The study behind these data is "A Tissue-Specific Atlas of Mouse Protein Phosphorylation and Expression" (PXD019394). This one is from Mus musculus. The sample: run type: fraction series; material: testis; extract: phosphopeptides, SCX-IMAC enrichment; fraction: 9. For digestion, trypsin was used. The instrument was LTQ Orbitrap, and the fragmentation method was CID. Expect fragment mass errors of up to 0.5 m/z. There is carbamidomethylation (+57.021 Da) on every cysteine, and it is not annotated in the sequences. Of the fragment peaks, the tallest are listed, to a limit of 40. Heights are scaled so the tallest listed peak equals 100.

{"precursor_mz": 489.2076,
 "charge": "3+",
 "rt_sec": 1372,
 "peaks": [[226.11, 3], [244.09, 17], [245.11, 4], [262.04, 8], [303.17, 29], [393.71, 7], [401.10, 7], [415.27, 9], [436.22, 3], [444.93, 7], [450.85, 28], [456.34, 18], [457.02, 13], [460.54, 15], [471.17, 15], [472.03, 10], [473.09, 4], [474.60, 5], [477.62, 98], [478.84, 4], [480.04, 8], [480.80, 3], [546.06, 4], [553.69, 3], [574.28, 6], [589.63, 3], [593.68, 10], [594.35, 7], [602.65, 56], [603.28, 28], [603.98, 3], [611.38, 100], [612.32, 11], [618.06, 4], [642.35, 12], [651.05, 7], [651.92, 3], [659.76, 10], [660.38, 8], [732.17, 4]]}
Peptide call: FNGGHS(ph)PTQSPEK
Match confidence: more likely than not, 70%
Other contenders: FNGGHSPTQS(ph)PEK, less likely, 20%
Fragment matches for the first candidate: {"393.71": "y7++", "477.62": "y8++", "574.28": "y10++", "602.65": "y11++", "659.76": "y12++", "262.04": "b2", "244.09": "b2-H2O", "611.38": "b12-H3PO4++", "457.02": "parent-H3PO4+++"}